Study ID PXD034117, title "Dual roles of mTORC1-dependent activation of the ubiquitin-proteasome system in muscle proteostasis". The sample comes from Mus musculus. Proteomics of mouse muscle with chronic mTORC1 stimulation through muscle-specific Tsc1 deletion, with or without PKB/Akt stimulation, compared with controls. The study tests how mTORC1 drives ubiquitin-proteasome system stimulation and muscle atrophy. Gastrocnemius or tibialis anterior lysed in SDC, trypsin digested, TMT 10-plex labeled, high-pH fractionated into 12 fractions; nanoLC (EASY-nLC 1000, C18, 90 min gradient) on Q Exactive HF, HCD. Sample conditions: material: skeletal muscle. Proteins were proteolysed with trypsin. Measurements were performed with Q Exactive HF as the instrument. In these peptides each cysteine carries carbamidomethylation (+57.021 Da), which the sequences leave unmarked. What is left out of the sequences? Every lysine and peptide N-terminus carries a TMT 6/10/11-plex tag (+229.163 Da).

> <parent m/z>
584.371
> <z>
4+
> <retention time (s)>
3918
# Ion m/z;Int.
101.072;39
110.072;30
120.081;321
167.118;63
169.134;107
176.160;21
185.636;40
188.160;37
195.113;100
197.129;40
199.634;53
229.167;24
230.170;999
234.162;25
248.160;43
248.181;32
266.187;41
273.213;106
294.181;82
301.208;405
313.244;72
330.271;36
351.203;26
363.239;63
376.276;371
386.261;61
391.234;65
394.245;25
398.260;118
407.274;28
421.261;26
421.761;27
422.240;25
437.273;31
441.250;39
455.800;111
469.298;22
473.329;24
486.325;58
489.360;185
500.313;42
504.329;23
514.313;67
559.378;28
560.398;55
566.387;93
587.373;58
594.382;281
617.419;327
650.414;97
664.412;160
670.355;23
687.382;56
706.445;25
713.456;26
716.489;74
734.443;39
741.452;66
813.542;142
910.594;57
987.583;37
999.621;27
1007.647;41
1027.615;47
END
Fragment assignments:
376.276: y1 +K
489.360: y2 +L
560.398: y3 +A
617.419: y4 +G
716.489: y5 +V
813.542: y6 +P
407.274: y6^2
910.594: y7 +P
455.800: y7^2
1007.647: y8 +P
504.329: y8^2
301.208: b1 +A
398.260: b2 +P
594.382: b4 +PV
741.452: b5 +F
664.412: b8^2 +TQK
273.213: a1
566.387: a4
713.456: a5
167.118: PP-CO internal
169.134: PV-CO internal
195.113: PP internal
197.129: PV internal
294.181: PPV internal
351.203: PPVG internal
391.234: PPPV internal
422.240: PPVGA internal
441.250: PPVF internal
486.325: QK internal
587.373: TQK internal
670.355: PPVFTQ internal
734.443: FTQK internal
101.072: immonium Q
120.081: immonium F
230.170: tag ion
Putative peptide: APPVFTQKPPPVGALK, high, 99%
Modifications: only the fixed ones | Molecular formula: C103[13C]12H187N22[15N]3O25 | Calculated monoisotopic mass: 2333.4444 Da | Intensity explained: 80% | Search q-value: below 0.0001 | From protein: Titin (Ttn, A2ASS6) | Organism: Mus musculus | Precursor neutral mass: 2333.455 Da | Order not fixed by the main ion series: P3-V4, T6-K8